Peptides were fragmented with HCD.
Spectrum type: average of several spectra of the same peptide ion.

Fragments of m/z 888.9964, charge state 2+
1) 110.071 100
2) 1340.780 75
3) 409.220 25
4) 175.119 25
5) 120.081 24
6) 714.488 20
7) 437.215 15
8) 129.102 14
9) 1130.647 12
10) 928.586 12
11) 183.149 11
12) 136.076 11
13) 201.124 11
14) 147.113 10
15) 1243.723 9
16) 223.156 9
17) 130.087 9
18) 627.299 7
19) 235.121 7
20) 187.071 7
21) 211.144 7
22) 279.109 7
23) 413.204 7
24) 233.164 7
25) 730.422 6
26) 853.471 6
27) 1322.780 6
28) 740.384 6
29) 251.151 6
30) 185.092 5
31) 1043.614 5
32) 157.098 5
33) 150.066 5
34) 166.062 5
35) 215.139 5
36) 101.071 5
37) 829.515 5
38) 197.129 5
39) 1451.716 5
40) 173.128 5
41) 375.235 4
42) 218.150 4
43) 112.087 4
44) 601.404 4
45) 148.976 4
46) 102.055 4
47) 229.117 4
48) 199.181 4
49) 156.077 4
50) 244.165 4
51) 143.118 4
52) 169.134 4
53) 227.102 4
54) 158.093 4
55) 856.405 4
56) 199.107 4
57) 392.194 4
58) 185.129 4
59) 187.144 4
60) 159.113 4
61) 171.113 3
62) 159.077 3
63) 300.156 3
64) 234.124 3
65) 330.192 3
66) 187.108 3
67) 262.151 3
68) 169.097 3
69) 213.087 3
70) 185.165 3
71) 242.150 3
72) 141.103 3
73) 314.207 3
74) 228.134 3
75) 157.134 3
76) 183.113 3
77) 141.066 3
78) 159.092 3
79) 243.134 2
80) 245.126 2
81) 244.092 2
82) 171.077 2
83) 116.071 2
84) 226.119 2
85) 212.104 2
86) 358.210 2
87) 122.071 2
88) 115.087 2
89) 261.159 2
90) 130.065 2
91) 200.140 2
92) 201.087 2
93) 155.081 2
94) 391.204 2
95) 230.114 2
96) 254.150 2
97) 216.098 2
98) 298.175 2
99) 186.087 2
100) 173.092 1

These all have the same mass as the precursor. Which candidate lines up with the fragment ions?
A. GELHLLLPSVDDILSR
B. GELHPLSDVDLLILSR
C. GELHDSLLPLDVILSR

B.

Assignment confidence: 99%
Peak assignments: 175.119: y1 +R, 262.151: y2 +S, 375.235: y3 +L, 601.404: y5 +LI, 714.488: y6 +L, 829.515: y7 +D, 928.586: y8 +V, 1043.614: y9 +D, 1130.647: y10 +S, 1243.723: y11 +L, 1340.780: y12 +P, 187.071: b2 +GE, 300.156: b3 +L, 437.215: b4 +H, 158.093: y1-NH3, 245.126: y2-NH3, 358.210: y3-NH3, 1322.780: y12-H2O, 730.422: y13-H2O^2, 159.077: a2, 409.220: a4, 173.128: internal LS-CO, 183.113: internal LS-H2O, 183.149: internal PL-CO, 201.124: internal LS, 211.144: internal PL, 215.139: internal EL-CO, 223.156: internal LH-CO, 229.117: internal DL, 235.121: internal HP, 243.134: internal EL, 251.151: internal LH, 298.175: internal PLS, 314.207: internal ILS, 413.204: internal PLSD, 627.299: internal PLSDVD, 102.055: Imm-E, 110.071: Imm-H, 112.087: Imm-R-NH3